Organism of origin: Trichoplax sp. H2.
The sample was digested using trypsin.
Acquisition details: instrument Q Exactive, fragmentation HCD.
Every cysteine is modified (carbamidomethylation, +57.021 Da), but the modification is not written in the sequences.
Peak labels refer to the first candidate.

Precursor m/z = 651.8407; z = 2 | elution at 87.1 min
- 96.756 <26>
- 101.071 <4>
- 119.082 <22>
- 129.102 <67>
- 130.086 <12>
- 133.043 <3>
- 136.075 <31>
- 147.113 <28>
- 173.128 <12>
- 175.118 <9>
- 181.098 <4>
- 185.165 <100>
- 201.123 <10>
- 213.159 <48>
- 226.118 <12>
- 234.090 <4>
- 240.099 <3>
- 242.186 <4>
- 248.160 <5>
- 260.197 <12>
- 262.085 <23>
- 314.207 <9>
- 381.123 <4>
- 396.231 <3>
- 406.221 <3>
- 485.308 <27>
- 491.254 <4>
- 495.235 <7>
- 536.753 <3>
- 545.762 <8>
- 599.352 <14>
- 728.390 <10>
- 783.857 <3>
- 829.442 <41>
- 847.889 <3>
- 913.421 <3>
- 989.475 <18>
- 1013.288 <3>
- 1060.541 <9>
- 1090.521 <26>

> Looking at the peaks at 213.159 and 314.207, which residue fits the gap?
Observed 101.048, residue mass 101.048, matched to threonine (T).

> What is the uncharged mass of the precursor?
The calculation (m/z − 1.00728) × 2 returns 1301.667 Da.

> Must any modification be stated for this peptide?
None.

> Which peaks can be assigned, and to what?
y1 = 147.113 | y2 = 260.197 | y4 = 485.308 | y5 = 599.352 | y6 = 728.390 | y7 = 829.442 | y8 = 989.475 | y8²⁺ = 495.235 | y9 = 1090.521 | y9²⁺ = 545.762 | b2 = 213.159 | b3 = 314.207 | y1-H2O = 129.102 | y1-NH3 = 130.086 | y2-H2O = 242.186 | y7-H2O²⁺ = 406.221 | y9-H2O²⁺ = 536.753 | a2 = 185.165 | VT-CO internal = 173.128 | VT internal = 201.123 | PQ internal = 226.118 | TC-CO internal = 234.090 | TC internal = 262.085 | immonium Q = 101.071 | immonium C(cam) = 133.043

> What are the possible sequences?
LVTCTENPQLK (high, 99%)

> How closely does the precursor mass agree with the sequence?
Theoretical m/z 651.8397; mass error +1.5 ppm.

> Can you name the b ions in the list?
b2 and b3.

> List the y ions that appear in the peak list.
y1, y2, y4, y5, y6, y7, y8 and y9.

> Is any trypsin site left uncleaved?
No.